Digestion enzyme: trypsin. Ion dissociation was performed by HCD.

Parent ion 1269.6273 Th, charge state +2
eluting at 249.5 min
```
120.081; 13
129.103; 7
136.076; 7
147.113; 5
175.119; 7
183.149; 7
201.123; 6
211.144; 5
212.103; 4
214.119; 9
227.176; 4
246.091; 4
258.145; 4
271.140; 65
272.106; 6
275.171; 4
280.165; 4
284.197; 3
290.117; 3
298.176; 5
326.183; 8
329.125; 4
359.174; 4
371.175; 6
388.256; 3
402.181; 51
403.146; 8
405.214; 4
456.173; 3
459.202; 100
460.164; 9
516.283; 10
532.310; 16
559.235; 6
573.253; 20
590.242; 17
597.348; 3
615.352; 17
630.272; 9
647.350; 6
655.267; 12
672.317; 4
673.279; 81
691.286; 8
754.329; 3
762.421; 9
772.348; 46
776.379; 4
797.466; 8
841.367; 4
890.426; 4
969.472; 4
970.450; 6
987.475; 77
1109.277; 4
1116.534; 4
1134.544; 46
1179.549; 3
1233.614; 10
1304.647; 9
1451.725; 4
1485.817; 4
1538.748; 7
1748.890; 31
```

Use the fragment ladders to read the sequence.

The precursor appears at m/z 1269.6273 with charge 2+; its neutral mass is 2537.240 Da.

For the y series, read from the C-terminus and start from water plus a proton (19.018):
y1 147.113: +128.095 = K
y2 275.171: +128.058 = Q
y3 388.256: +113.085 = L/I
y5 532.310: +144.054 = a gap that fits G + S (order open)
y7 776.379: +244.069 = a gap that fits D + E, or M(+15.99) + P (order open)
y8 890.426: +114.047 = N
y9 987.475: +97.049 = P
y10 1134.544: +147.069 = F
y11 1233.614: +99.070 = V
y12 1304.647: +71.033 = A
y13 1451.725: +147.078 = F
y14 1538.748: +87.023 = S
y16 1748.890: +210.142 = a gap that fits L/I + P (order open)
From the end of the y ladder to the whole peptide (MH+): 789.36 = a stretch of undetermined residues

b fragments, read from the N-terminus, starting with one proton (1.007):
b2 214.119: +213.112 = a gap that fits G + R, or N + V (order open)
b3 271.140: +57.021 = G
b4 402.181: +131.041 = M
b5 459.202: +57.021 = G
b6 590.242: +131.040 = M
b7 691.286: +101.044 = T

Joining the ladders at b 691.286 and y 1748.890: 99.08 = V

What the steps support is (213.112 Da)GMGMTV(210.142 Da)SFAVFPN(244.069 Da)(144.054 Da)LQK; they leave the rest open. Each L may be isoleucine.

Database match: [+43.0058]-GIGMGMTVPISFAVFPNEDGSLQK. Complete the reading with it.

213.112 = [+43.0058]-GI (calculated 213.111)
210.142 = PI (calculated 210.137)
244.069 = ED (calculated 244.070)
144.054 = GS (calculated 144.053)
The peptide's calculated mass is 2537.229 Da.

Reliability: confident
Fragment assignments: 147.113 -> y1; 275.171 -> y2; 388.256 -> y3; 532.310 -> y5; 776.379 -> y7; 890.426 -> y8; 987.475 -> y9; 1134.544 -> y10; 1233.614 -> y11; 1304.647 -> y12; 1451.725 -> y13; 1538.748 -> y14; 1748.890 -> y16; 214.119 -> b2; 271.140 -> b3; 402.181 -> b4; 459.202 -> b5; 590.242 -> b6; 691.286 -> b7; 129.103 -> y1-H2O; 258.145 -> y2-NH3; 969.472 -> y9-H2O; 970.450 -> y9-NH3; 1116.534 -> y10-H2O; 673.279 -> b7-H2O; 772.348 -> b8-H2O; 183.149 -> PI-CO internal; 201.123 -> TV internal; 211.144 -> PI internal; 212.103 -> PN internal; 246.091 -> GMG internal; 272.106 -> GMT-H2O internal; 280.165 -> TVP-H2O internal; 290.117 -> GMT internal; 298.176 -> TVP internal; 359.174 -> FPN internal; 405.214 -> SFAV internal; 456.173 -> PNED internal; 516.283 -> PISFA internal; 615.352 -> PISFAV internal; 120.081 -> imm. F